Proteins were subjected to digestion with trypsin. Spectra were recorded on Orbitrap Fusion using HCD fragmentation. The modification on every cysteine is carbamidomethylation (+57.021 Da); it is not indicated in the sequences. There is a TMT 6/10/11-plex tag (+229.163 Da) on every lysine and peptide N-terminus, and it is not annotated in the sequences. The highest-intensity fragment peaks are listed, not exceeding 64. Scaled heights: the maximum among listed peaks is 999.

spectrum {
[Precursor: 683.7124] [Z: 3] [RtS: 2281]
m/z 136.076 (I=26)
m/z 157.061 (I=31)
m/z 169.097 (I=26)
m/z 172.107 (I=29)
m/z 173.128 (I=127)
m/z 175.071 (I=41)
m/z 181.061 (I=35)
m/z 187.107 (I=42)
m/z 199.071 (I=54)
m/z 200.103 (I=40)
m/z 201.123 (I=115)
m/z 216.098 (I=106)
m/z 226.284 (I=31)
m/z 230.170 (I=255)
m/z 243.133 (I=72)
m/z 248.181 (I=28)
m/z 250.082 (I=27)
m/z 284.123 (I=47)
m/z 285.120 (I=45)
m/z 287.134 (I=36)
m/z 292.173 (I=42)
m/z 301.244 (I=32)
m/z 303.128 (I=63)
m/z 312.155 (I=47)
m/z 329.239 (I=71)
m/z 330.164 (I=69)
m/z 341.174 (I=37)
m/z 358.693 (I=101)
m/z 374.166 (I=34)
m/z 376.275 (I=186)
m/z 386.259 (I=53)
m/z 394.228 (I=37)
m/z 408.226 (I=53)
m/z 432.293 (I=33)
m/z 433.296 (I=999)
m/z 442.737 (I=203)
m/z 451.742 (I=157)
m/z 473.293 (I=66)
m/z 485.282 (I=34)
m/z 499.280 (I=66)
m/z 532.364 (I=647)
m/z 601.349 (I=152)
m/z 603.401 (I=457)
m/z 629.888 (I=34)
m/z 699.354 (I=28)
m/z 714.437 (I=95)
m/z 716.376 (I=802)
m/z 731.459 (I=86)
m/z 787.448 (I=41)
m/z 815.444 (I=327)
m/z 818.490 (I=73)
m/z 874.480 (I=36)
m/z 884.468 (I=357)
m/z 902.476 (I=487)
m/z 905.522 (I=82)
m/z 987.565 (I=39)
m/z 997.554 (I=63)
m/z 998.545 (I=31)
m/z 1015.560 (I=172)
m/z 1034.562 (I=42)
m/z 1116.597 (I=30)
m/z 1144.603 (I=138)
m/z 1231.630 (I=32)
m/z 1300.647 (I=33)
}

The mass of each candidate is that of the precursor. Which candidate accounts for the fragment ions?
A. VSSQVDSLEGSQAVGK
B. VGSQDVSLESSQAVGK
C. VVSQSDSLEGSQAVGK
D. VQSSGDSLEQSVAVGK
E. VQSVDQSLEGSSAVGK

(B)
In terms of matched b and y ions, the counts are 8 for A, 18 for B, 8 for C, 5 for D and 5 for E.

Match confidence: near certain
Assignments: y1 (376.275), y2 (433.296), y3 (532.364), y4 (603.401), y5 (731.459), y6 (818.490), y7 (905.522), y8 (1034.562), b1 (329.239), b2 (386.259), b3 (473.293), b4 (601.349), b5 (716.376), b6 (815.444), b7 (902.476), b8 (1015.560), b9 (1144.603), b10 (1231.630), y5-NH3 (714.437), b5-NH3 (699.354), b7-H2O (884.468), b8-H2O (997.554), b11-H2O (1300.647), a1 (301.244), a6 (787.448), a7 (874.480), a8 (987.565), SS-H2O internal (157.061), VS-H2O internal (169.097), QA-CO internal (172.107), SL-CO internal (173.128), SS internal (175.071), VS internal (187.107), QA internal (200.103), SL internal (201.123), SQ internal (216.098), LE internal (243.133), SSQ-H2O internal (285.120), SQA internal (287.134), SSQ internal (303.128), SLE-H2O internal (312.155), SLE internal (330.164), SSQA internal (374.166), tag ion (230.170)